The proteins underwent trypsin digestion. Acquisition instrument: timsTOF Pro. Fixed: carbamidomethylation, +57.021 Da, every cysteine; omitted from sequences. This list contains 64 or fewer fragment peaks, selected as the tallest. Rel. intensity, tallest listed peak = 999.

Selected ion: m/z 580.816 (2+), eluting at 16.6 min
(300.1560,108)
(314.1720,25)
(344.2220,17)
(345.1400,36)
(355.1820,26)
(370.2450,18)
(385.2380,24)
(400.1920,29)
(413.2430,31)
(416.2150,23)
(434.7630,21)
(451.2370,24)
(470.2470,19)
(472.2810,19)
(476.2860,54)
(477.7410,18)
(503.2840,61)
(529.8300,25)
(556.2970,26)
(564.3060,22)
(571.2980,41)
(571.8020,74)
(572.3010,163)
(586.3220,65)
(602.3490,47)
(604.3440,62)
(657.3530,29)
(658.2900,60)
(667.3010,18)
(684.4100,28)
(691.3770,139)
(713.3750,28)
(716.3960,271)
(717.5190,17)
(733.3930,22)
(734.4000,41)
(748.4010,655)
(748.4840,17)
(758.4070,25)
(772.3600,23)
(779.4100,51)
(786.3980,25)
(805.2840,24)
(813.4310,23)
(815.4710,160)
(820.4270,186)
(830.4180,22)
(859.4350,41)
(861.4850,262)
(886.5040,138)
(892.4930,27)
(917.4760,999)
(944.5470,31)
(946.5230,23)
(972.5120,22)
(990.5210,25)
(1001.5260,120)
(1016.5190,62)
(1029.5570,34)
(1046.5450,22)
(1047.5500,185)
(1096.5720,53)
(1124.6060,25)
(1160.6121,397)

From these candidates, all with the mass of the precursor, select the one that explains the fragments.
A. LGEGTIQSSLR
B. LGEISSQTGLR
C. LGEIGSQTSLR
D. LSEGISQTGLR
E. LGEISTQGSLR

Answer: C
Matched b and y ions: 6 for A, 6 for B, 10 for C, 1 for D and 7 for E.

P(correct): 0.99
Matched peaks: b3 = 300.1560 | b4 = 413.2430 | y4 = 476.2860 | precursor-NH3++ = 572.3010 | y5 = 604.3440 | y6 = 691.3770 | y7 = 748.4010 | a8 = 758.4070 | b8 = 786.3980 | y8 = 861.4850 | y9-H2O = 972.5120 | y9 = 990.5210 | y10 = 1047.5500